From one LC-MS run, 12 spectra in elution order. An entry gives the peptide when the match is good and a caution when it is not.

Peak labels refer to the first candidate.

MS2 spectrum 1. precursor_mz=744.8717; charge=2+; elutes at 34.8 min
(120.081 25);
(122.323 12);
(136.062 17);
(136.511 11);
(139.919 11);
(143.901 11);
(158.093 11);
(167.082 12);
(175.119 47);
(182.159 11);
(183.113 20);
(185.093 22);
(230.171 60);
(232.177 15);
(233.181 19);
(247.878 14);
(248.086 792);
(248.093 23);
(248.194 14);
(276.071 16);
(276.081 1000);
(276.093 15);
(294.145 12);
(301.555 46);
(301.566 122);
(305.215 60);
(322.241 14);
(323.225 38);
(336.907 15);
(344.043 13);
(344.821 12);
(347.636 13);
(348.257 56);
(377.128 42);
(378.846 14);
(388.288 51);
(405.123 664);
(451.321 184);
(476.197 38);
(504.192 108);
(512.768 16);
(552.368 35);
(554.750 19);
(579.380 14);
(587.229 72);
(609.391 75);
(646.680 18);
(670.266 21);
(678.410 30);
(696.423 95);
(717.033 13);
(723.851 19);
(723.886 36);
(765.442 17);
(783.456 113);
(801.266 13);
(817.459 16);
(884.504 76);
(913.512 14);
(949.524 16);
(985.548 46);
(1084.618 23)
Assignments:
451.321 → y1 +K[TMTpro]
552.368 → y2 +T
609.391 → y3 +G
696.423 → y4 +S
783.456 → y5 +S
678.410 → y4-H2O
765.442 → y5-H2O
305.215 → whole tag
Ranked matches:
  [TMTpro]-SM[Oxidation]S[Phospho]SSGTK[TMTpro], probability 0.45
  [TMTpro]-S[Phospho]M[Oxidation]SSSGTK[TMTpro], probability 0.40
  something else, probability 0.15
Organism: Mus musculus

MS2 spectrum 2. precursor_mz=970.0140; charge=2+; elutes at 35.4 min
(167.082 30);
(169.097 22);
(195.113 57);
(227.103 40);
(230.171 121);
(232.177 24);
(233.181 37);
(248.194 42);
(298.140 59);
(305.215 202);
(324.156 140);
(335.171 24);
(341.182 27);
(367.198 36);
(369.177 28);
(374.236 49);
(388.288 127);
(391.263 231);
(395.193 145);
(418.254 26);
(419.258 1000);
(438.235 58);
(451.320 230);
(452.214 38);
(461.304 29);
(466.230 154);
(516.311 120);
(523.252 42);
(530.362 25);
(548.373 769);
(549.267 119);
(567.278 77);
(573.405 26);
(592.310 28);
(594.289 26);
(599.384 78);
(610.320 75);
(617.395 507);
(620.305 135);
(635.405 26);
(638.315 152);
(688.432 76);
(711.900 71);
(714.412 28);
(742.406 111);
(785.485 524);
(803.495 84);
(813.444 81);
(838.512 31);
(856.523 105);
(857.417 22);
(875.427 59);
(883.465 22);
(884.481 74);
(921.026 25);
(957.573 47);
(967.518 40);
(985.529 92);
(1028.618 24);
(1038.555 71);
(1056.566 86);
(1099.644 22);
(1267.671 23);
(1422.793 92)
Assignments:
451.320 → y1 +K[TMTpro]
548.373 → y2 +P
883.465 → y5 +PAS[Phospho]
419.258 → b1 +[TMTpro]-N
516.311 → b2 +P
742.406 → b4 +PE
813.444 → b5 +A
884.481 → b6 +A
985.529 → b7 +T
1056.566 → b8 +A
530.362 → y2-H2O
617.395 → y3-H3PO4
688.432 → y4-H3PO4
785.485 → y5-H3PO4
856.523 → y6-H3PO4
957.573 → y7-H3PO4
1099.644 → y9-H3PO4
1422.793 → y12-H3PO4
711.900 → y12-H3PO4++
967.518 → b7-H2O
1038.555 → b8-H2O
391.263 → a1
714.412 → a4
921.026 → parent-H3PO4++
169.097 → internal AP
195.113 → internal PP
227.103 → internal PE
298.140 → internal PEA
324.156 → internal PPE
341.182 → internal ATAP
369.177 → internal PEAA
395.193 → internal PPEA
466.230 → internal PPEAA
567.278 → internal PPEAAT
305.215 → whole tag
Ranked matches:
  [TMTpro]-NPPEAATAPAS[Phospho]PK[TMTpro], probability 0.99
Formula: C70[13C]14H138N17[15N]4O28P
Cleavages seen: 9 of 12
Organism: Mus musculus

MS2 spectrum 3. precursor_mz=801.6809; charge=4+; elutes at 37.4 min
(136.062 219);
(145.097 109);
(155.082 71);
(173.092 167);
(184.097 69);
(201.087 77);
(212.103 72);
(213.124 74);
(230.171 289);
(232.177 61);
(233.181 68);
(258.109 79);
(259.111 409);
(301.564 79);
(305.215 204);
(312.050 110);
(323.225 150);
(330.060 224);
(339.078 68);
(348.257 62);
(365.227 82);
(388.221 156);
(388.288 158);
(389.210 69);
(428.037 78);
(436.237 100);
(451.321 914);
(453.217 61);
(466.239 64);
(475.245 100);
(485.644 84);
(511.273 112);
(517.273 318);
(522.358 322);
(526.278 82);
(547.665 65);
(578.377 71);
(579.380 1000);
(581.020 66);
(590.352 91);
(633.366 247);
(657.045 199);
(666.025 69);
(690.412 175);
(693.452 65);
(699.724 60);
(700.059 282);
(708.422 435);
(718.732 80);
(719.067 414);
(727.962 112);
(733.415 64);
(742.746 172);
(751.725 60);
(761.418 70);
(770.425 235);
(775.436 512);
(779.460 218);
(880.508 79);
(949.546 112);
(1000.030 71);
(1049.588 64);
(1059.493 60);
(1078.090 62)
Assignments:
451.321 → y1 +K[TMTpro]
522.358 → y2 +A
579.380 → y3 +G
708.422 → y4 +E
779.460 → y5 +A
880.508 → y6 +T
693.452 → b4++
666.025 → b10+++
751.725 → b13+++ +AEG
690.412 → y4-H2O
727.962 → b5-H3PO4++
949.546 → b10-H3PO4++
1049.588 → b12-H3PO4++
1078.090 → b13-H3PO4++
258.109 → internal EGA
305.215 → whole tag
Ranked matches:
  [TMTpro]-SK[TMTpro]K[TMTpro]ES[Phospho]GEGAEAEGATAEGAK[TMTpro], probability 0.85
  [TMTpro]-S[Phospho]K[TMTpro]K[TMTpro]ESGEGAEAEGATAEGAK[TMTpro], probability 0.10
Formula: C108[13C]28H228N27[15N]8O49P
Cleavages seen: 9 of 19
Organism: Mus musculus

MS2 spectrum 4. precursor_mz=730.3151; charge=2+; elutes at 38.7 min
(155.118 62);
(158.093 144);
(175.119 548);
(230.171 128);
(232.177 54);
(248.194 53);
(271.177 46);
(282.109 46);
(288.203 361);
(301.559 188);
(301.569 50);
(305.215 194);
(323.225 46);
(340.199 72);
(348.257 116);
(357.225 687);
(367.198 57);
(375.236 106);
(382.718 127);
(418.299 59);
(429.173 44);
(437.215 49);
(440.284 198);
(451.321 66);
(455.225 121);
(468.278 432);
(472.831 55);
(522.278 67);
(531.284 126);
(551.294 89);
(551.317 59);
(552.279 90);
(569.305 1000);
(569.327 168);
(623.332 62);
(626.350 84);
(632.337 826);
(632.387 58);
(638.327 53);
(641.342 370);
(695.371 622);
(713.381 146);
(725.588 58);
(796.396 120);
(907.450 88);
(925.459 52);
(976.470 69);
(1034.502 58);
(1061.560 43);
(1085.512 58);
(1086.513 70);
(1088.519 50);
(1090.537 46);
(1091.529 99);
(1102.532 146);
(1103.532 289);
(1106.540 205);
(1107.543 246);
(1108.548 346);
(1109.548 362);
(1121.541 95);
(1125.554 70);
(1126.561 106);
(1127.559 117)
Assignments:
175.119 → y1 +R
288.203 → y2 +L
468.278 → b1 +[TMTpro]-Y
569.327 → b2 +T
626.350 → b3 +G
158.093 → y1-NH3
271.177 → y2-NH3
357.225 → y3-H3PO4
569.305 → y5-H3PO4
551.317 → b2-H2O
695.371 → b4-H3PO4
907.450 → b6-H3PO4
440.284 → a1
305.215 → whole tag
Ranked matches:
  [TMTpro]-YTGS[Phospho]PDS[Phospho]LR, probability 0.99
Formula: C50[13C]7H93N13[15N]2O25P2
Cleavages seen: 5 of 8

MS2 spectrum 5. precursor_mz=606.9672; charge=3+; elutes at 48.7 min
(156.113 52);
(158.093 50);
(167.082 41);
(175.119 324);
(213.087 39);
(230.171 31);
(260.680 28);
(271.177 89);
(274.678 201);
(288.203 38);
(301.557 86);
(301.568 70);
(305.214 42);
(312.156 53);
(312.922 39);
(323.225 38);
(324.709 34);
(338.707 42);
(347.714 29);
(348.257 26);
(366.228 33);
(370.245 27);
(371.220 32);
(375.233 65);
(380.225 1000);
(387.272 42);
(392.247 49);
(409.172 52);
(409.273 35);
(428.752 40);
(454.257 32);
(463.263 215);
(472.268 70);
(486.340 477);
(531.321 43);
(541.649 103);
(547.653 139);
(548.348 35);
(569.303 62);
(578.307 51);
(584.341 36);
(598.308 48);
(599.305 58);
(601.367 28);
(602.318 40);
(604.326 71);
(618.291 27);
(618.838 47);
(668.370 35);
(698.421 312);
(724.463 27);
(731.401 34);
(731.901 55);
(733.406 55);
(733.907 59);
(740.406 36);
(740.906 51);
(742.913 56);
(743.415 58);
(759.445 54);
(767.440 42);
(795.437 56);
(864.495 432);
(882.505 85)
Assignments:
175.119 → y1 +R
288.203 → y2 +L
387.272 → y3 +V
486.340 → y4 +V
601.367 → y5 +D
698.421 → y6 +P
392.247 → b1 +[TMTpro]-S
548.348 → b2 +R
274.678 → b2++
338.707 → b3++ +Q
158.093 → y1-NH3
271.177 → y2-NH3
370.245 → y3-NH3
584.341 → y5-NH3
767.440 → y7-H3PO4
864.495 → y8-H3PO4
531.321 → b2-NH3
759.445 → b4-H3PO4
380.225 → b4-H3PO4++
428.752 → b5-H3PO4++
618.291 → b8-H3PO4++
213.087 → internal PD
312.156 → internal PDV
305.214 → whole tag
Ranked matches:
  [TMTpro]-SRQT[Phospho]PS[Phospho]PDVVLR, probability 0.99
Formula: C65[13C]7H126N20[15N]2O28P2
Cleavages seen: 9 of 11
Organism: Mus musculus

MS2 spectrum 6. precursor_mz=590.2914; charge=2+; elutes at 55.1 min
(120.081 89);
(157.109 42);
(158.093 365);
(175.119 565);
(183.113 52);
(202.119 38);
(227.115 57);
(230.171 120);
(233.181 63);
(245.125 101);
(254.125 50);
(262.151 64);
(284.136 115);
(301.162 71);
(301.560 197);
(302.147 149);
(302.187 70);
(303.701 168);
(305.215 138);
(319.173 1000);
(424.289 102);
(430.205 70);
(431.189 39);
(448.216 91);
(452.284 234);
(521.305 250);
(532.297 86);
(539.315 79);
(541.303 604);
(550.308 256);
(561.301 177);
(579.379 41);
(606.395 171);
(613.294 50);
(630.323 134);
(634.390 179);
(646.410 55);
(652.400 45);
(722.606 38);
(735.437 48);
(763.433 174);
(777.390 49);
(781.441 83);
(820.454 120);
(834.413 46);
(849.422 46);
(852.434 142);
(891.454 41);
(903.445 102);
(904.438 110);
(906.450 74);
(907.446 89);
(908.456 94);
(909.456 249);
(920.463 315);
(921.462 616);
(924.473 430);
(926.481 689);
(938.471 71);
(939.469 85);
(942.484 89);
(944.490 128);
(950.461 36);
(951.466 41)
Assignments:
175.119 → y1 +R
262.151 → y2 +S
319.173 → y3 +G
448.216 → y4 +E
561.301 → y5 +L
452.284 → b1 +[TMTpro]-F
157.109 → y1-H2O
158.093 → y1-NH3
245.125 → y2-NH3
301.162 → y3-H2O
302.147 → y3-NH3
430.205 → y4-H2O
431.189 → y4-NH3
630.323 → y6-H3PO4
521.305 → b2-H3PO4
634.390 → b3-H3PO4
763.433 → b4-H3PO4
820.454 → b5-H3PO4
424.289 → a1
541.303 → parent-H3PO4++
120.081 → immonium F
305.215 → whole tag
Ranked matches:
  [TMTpro]-FS[Phospho]LEGSR, probability 0.99
Formula: C42[13C]7H80N11[15N]2O18P
Cleavages seen: 6 of 6
Organism: Mus musculus

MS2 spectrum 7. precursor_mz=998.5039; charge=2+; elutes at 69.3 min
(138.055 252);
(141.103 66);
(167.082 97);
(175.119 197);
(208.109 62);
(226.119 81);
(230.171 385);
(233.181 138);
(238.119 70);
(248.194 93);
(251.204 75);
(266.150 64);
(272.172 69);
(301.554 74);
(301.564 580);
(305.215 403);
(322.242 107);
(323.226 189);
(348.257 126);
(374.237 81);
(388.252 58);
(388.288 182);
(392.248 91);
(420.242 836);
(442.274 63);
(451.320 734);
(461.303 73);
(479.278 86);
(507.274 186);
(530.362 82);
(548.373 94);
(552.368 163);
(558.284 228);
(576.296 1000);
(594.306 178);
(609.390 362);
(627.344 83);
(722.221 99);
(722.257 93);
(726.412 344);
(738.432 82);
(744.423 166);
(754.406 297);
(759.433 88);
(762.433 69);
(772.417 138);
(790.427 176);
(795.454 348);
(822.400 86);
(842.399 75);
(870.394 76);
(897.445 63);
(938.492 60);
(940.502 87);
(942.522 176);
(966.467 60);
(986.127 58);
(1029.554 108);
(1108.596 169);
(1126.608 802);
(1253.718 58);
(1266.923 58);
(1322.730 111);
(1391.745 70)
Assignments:
451.320 → y1 +K[TMTpro]
552.368 → y2 +T
609.390 → y3 +G
738.432 → y4 +E
795.454 → y5 +G
942.522 → y6 +F
1029.554 → y7 +S
1126.608 → y8 +P
1322.730 → y10 +PV
420.242 → b1 +[TMTpro]-D
507.274 → b2 +S
870.394 → b5 +S[Phospho]PV
1108.596 → y8-H2O
1391.745 → y11-H3PO4
576.296 → b3-H3PO4
772.417 → b5-H3PO4
392.248 → a1
479.278 → a2
842.399 → a5
305.215 → whole tag
Ranked matches:
  [TMTpro]-DSS[Phospho]PVPSFGEGTK[TMTpro], probability 0.99
Formula: C72[13C]14H137N16[15N]4O31P
Cleavages seen: 11 of 12
Organism: Mus musculus

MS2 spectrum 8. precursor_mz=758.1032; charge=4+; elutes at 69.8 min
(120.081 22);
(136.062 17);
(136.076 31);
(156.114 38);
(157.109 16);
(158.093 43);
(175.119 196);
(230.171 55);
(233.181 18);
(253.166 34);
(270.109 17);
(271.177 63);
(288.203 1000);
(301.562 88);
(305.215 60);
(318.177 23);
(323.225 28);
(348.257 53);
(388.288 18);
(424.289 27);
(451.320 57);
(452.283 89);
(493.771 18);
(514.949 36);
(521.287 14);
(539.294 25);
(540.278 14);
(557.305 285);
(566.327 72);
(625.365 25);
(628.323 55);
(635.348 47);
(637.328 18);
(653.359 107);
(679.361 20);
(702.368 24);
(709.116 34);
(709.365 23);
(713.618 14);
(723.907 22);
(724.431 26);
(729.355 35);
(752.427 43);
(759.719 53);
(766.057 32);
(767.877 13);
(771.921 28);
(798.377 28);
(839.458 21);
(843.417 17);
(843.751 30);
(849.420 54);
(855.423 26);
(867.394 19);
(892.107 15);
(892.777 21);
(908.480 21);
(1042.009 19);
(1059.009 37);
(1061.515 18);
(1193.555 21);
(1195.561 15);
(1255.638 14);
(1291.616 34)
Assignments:
175.119 → y1 +R
288.203 → y2 +L
557.305 → y5 +GPD
729.355 → y7 +GD
452.283 → b1 +[TMTpro]-F
566.327 → b2 +N
653.359 → b3 +S
752.427 → b4 +V
839.458 → b5 +S
1291.616 → b9
767.877 → b11++ +SR
157.109 → y1-H2O
158.093 → y1-NH3
271.177 → y2-NH3
539.294 → y5-H2O
540.278 → y5-NH3
798.377 → y8-H3PO4
635.348 → b3-H2O
908.480 → b6-H2O
1059.009 → b13-NH3++
424.289 → a1
625.365 → a3
724.431 → a4
270.109 → internal DGP
120.081 → immonium F
136.076 → immonium Y
305.215 → whole tag
Ranked matches:
  [TMTpro]-FNSVSSYSDSRK[TMTpro]S[Phospho]S[Phospho]GDGPDLR, probability 0.55
  [TMTpro]-FNSVSSYSDS[Phospho]RK[TMTpro]SS[Phospho]GDGPDLR, probability 0.20
  [TMTpro]-FNSVSS[Phospho]YSDSRK[TMTpro]SS[Phospho]GDGPDLR, probability 0.05
  [TMTpro]-FNSVSSYSDS[Phospho]RK[TMTpro]S[Phospho]SGDGPDLR, probability 0.05
  something else, probability 0.15
Organism: Mus musculus

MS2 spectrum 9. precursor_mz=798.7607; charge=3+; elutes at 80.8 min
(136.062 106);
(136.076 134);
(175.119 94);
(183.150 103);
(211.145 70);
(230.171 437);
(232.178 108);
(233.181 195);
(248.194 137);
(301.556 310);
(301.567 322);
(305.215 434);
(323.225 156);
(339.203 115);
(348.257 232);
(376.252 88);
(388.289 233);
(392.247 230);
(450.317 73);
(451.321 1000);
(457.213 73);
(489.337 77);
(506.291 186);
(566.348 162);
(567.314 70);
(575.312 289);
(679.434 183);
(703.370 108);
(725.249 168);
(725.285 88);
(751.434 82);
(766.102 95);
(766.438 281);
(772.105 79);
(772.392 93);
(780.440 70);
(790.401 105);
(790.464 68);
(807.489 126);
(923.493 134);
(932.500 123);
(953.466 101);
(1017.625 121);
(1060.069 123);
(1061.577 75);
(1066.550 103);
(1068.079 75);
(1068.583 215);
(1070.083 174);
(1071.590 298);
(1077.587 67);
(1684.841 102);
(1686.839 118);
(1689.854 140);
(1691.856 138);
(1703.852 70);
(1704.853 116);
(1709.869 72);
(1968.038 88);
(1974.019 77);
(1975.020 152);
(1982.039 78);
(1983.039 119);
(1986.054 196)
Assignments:
451.321 → y1 +K[TMTpro]
566.348 → y2 +D
679.434 → y3 +L
807.489 → y4 +Q
1017.625 → y6 +PI
392.247 → b1 +[TMTpro]-S
506.291 → b2 +N
790.464 → y4-NH3
575.312 → b3-H3PO4
703.370 → b4-H3PO4
790.401 → b5-H3PO4
953.466 → b6-H3PO4
1066.550 → b7-H3PO4
923.493 → b14-H3PO4++
766.102 → parent-H3PO4+++
339.203 → internal PIQ
567.314 → internal PIQLD
136.076 → immonium Y
305.215 → whole tag
Ranked matches:
  [TMTpro]-SNS[Phospho]QSYIGRPIQLDK[TMTpro], probability 0.75
  [TMTpro]-SNSQS[Phospho]YIGRPIQLDK[TMTpro], probability 0.20
Organism: Mus musculus

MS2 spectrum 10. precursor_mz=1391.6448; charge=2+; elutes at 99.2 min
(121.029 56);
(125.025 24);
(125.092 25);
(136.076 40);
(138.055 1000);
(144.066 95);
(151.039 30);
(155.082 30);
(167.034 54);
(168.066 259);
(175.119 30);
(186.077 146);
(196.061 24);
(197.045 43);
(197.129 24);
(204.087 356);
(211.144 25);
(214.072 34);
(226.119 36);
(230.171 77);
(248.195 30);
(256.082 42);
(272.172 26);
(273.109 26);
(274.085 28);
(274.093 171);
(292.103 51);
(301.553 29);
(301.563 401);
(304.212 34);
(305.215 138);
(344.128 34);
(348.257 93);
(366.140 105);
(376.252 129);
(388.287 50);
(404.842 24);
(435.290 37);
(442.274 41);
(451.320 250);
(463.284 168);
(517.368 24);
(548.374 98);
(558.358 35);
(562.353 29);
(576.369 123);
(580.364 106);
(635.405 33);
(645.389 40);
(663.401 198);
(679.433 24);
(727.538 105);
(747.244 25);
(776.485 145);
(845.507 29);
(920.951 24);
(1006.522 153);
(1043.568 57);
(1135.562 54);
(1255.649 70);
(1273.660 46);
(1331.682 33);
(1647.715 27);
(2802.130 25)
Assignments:
451.320 → y1 +K[TMTpro]
580.364 → y2 +E
679.433 → y3 +V
776.485 → y4 +P
1647.715 → y11
376.252 → b1 +[TMTpro]-A
463.284 → b2 +S
576.369 → b3 +L
663.401 → b4 +S
1006.522 → b7 +PMD
1135.562 → b8 +E
1331.682 → b10 +PV
562.353 → y2-H2O
845.507 → y5-H3PO4
558.358 → b3-H2O
645.389 → b4-H2O
348.257 → a1
435.290 → a2
548.374 → a3
635.405 → a4
344.128 → internal PMD
305.215 → whole tag
Ranked matches:
  [TMTpro]-ASLSPMDEPVPDS[Phospho]ES[Phospho]PVEK[TMTpro], probability 0.99
Formula: C101[13C]14H188N22[15N]4O46P2S
Cleavages seen: 11 of 18
Organism: Mus musculus

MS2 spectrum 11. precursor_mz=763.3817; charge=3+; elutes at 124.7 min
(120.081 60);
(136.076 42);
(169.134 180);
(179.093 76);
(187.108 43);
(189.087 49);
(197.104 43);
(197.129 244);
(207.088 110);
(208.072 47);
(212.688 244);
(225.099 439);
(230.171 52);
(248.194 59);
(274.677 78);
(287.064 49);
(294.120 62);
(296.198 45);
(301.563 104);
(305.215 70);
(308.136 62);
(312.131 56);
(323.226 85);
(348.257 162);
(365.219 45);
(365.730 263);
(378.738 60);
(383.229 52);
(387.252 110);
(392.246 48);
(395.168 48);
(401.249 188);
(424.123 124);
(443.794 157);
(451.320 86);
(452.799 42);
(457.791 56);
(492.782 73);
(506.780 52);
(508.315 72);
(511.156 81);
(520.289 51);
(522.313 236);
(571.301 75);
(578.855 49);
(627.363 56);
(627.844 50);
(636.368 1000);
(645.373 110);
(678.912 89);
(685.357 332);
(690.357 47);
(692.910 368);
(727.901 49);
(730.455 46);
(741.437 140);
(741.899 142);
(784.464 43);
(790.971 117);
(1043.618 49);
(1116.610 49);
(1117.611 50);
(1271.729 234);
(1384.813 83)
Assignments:
287.064 → y2 +S[Phospho]T
424.123 → y3 +H
511.156 → y4 +S
392.246 → b1 +[TMTpro]-S
274.677 → b2++ +R
506.780 → b6++
571.301 → b7++ +E
627.844 → b8++ +I
685.357 → b9++ +D
741.899 → b10++ +I
189.087 → y2-H3PO4
730.455 → b4-H3PO4
365.730 → b4-H3PO4++
401.249 → b5-H3PO4++
457.791 → b6-H3PO4++
1043.618 → b7-H3PO4
522.313 → b7-H3PO4++
578.855 → b8-H3PO4++
1271.729 → b9-H3PO4
636.368 → b9-H3PO4++
1384.813 → b10-H3PO4
692.910 → b10-H3PO4++
741.437 → b11-H3PO4++
790.971 → b12-H3PO4++
169.134 → internal PV-CO
187.108 → internal VS
197.104 → internal SH-CO
197.129 → internal PV
207.088 → internal SH-H2O
225.099 → internal SH
296.198 → internal PVV
383.229 → internal PVVS
520.289 → internal PVVSH
305.215 → whole tag
Ranked matches:
  [TMTpro]-SRLS[Phospho]AIEIDIPVVSHS[Phospho]T, probability 0.80
  [TMTpro]-SRLS[Phospho]AIEIDIPVVSHST[Phospho], probability 0.10
  [TMTpro]-SRLS[Phospho]AIEIDIPVVS[Phospho]HST, probability 0.05
Organism: Mus musculus

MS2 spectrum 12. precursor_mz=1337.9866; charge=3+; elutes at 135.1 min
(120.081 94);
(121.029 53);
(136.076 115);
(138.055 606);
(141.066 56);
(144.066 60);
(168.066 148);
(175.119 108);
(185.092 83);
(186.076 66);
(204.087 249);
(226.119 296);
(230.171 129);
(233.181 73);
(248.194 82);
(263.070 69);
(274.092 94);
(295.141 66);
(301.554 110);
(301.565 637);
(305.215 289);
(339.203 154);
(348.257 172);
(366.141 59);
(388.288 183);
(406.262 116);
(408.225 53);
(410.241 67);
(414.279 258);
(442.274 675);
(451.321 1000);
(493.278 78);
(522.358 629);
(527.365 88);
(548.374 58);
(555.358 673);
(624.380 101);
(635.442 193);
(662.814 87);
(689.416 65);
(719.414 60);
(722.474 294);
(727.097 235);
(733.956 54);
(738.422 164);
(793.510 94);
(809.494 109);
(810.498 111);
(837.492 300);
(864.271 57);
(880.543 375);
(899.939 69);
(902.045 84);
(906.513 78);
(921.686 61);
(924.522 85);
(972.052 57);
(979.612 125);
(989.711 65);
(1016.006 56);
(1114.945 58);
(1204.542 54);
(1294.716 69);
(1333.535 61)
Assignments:
451.321 → y1 +K[TMTpro]
522.358 → y2 +A
635.442 → y3 +L
722.474 → y4 +S
793.510 → y5 +A
880.543 → y6 +S
979.612 → y7 +V
1294.716 → y10 +ADE
442.274 → b1 +[TMTpro]-H
555.358 → b2 +L
624.380 → b3-H3PO4
738.422 → b4-H3PO4
837.492 → b5-H3PO4
924.522 → b6-H3PO4
414.279 → a1
527.365 → a2
226.119 → internal PQ
339.203 → internal PQL
410.241 → internal PQLA
305.215 → whole tag
Ranked matches:
  [TMTpro]-HLS[Phospho]NVSSTGSIDMVDS[Phospho]PQLATLADEVSASLAK[TMTpro], probability 0.30
  [TMTpro]-HLSNVS[Phospho]STGSIDMVDS[Phospho]PQLATLADEVSASLAK[TMTpro], probability 0.10
  [TMTpro]-HLSNVSS[Phospho]TGSIDMVDS[Phospho]PQLATLADEVSASLAK[TMTpro], probability 0.05
  [TMTpro]-HLS[Phospho]NVSSTGS[Phospho]IDMVDSPQLATLADEVSASLAK[TMTpro], probability 0.05
  something else, probability 0.50

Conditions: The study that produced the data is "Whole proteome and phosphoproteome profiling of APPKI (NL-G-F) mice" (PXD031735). Sample: Mus musculus. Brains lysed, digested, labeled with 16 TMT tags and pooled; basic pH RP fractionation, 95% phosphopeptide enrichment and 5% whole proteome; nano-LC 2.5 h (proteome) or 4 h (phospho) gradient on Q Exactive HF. Sample details: material: brain. The protease here was trypsin. The mass spectrometer used was Q Exactive HF, with HCD as the fragmentation method.